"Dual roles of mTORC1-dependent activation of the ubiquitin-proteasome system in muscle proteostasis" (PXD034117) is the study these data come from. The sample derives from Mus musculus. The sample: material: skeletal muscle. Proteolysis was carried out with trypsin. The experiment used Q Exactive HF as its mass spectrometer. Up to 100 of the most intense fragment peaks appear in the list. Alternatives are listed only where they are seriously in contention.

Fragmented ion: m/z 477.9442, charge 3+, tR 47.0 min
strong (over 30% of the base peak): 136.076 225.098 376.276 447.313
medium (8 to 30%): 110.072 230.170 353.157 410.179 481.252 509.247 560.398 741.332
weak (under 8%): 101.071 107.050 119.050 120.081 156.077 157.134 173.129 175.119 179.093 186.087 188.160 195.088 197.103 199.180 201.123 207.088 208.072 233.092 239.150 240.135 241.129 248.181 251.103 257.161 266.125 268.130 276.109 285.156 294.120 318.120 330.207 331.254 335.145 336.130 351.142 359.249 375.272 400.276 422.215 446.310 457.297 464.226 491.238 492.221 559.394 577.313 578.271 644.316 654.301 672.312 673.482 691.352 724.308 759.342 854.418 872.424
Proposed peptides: {"SHQGVYSLLAK(tmt)": "very high"}
Modifications: a TMT 6/10/11-plex tag on K11; Molecular formula: C62[13C]4H107N16[15N]O18; Calculated monoisotopic mass: 1430.8085 Da; Precursor error: +1.6 ppm; Bond coverage: 9 of 10; Source protein: Titin (Ttn, A2ASS6); Location: 18377-18387; Organism: Mus musculus; Neutral mass: 1430.811 Da; Stretches of unproven order: S1-H2
Fragment ions:
y2	447.313
y1	376.276
imm Y	136.076
b2	225.098
y3	560.398
cleaved tag	230.170
b5	509.247
imm H	110.072
b3	353.157
b4	410.179
b7-H2O	741.332
a5	481.252
b6	672.312
QGV internal	285.156
b7	759.342
SL-CO internal	173.129
HQ internal	266.125
b3-H2O	335.145
a2	197.103
QG internal	186.087
YS-H2O internal	233.092
b8-H2O	854.418
HQGV internal	422.215
b2-H2O	207.088
b6-H2O	654.301
YS internal	251.103
SL internal	201.123
y4	673.482
b8	872.424
b5-NH3	492.221
b5-H2O	491.238
a6	644.316
y1-NH3	359.249
imm Q	101.071
b3-NH3	336.130